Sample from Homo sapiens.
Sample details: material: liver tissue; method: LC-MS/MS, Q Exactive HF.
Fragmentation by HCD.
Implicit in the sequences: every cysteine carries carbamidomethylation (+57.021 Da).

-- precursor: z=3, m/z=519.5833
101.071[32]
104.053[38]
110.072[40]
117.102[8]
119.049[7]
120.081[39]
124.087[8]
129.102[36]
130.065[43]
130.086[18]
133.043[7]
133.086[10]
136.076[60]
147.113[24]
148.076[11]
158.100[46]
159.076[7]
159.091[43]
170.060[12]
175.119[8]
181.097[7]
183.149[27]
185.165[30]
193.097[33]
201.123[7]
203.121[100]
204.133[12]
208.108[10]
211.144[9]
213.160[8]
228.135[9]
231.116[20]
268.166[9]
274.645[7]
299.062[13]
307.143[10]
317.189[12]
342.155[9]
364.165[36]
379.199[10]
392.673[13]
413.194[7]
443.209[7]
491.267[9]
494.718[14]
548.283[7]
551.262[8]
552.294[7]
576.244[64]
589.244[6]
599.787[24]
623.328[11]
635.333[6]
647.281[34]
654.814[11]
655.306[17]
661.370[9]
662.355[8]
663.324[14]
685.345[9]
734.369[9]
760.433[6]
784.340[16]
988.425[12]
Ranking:
1) MVQPLGFHAPDCGK | 0.99
Chemical formula: C68H105N19O19S2 | Monoisotopic mass: 1555.7276 Da | Error: +0.3 ppm | Matched intensity: 58% | Cleavages seen: 10 of 13 | Protein's organism: Homo sapiens | Residues the ladder does not order: M1-V2, G6-F7, P10-D11
Explained peaks:
101.071[32] (imm(Q))
104.053[38] (imm(M))
110.072[40] (imm(H))
117.102[8] (?)
119.049[7] (?)
120.081[39] (imm(F))
124.087[8] (?)
129.102[36] (y1-H2O)
130.065[43] (?)
130.086[18] (y1-NH3)
133.043[7] (imm(C(cam)))
133.086[10] (?)
136.076[60] (?)
147.113[24] (y1)
148.076[11] (?)
158.100[46] (?)
159.076[7] (?)
159.091[43] (?)
170.060[12] (?)
175.119[8] (?)
181.097[7] (?)
183.149[27] (internal PL-CO)
185.165[30] (?)
193.097[33] (?)
201.123[7] (?)
203.121[100] (a2)
204.133[12] (y2)
208.108[10] (?)
211.144[9] (internal PL)
213.160[8] (?)
228.135[9] (internal VQ)
231.116[20] (b2)
268.166[9] (internal PLG)
274.645[7] (?)
299.062[13] (?)
307.143[10] (?)
317.189[12] (?)
342.155[9] (internal GFH)
364.165[36] (y3)
379.199[10] (?)
392.673[13] (y7^2)
413.194[7] (internal GFHA)
443.209[7] (?)
491.267[9] (?)
494.718[14] (y9^2)
548.283[7] (?)
551.262[8] (y10^2)
552.294[7] (internal PLGFH)
576.244[64] (y5)
589.244[6] (?)
599.787[24] (y11^2)
623.328[11] (internal PLGFHA)
635.333[6] (?)
647.281[34] (y6)
654.814[11] (y12-H2O^2)
655.306[17] (y12-NH3^2)
661.370[9] (?)
662.355[8] (?)
663.324[14] (?)
685.345[9] (?)
734.369[9] (?)
760.433[6] (?)
784.340[16] (y7)
988.425[12] (y9)